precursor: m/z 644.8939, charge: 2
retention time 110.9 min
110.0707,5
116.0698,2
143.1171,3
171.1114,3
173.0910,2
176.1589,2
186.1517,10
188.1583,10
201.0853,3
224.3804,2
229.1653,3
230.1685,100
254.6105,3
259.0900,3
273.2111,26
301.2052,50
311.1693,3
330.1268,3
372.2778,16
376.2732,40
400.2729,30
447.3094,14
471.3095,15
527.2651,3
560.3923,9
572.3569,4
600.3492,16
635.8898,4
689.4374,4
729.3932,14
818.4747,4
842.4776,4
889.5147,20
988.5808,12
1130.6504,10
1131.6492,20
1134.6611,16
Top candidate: [TMT6plex]-AVAEELAK[TMT6plex]
How sure: 0.99
Formula: C52[13C]8H103N11[15N]2O17
Precursor error: -5.5 ppm
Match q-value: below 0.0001
Protein match: FAST kinase domain-containing protein 4 (Tbrg4, Q5M9G9)
Location: 622-629
Species: Rattus norvegicus
Observed mass: 1287.773 Da
Order taken from the database: none
Peak identities:
* 376.2732 = y1
* 447.3094 = y2
* 560.3923 = y3
* 689.4374 = y4
* 818.4747 = y5
* 889.5147 = y6
* 988.5808 = y7
* 301.2052 = b1
* 400.2729 = b2
* 471.3095 = b3
* 600.3492 = b4
* 729.3932 = b5
* 842.4776 = b6
* 273.2111 = a1
* 372.2778 = a2
* 572.3569 = a4
* 635.8898 = parent-H2O++
* 143.1171 = internal VA-CO
* 171.1114 = internal VA
* 173.0910 = internal AE-CO
* 201.0853 = internal AE
* 259.0900 = internal EE
* 330.1268 = internal AEE
* 230.1685 = whole tag

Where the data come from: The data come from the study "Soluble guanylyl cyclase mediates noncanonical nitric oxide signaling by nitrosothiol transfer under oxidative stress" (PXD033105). Organisms in this study: Mus musculus and Rattus norvegicus. enzyme=trypsin. Acquisition instrument: Q Exactive HF.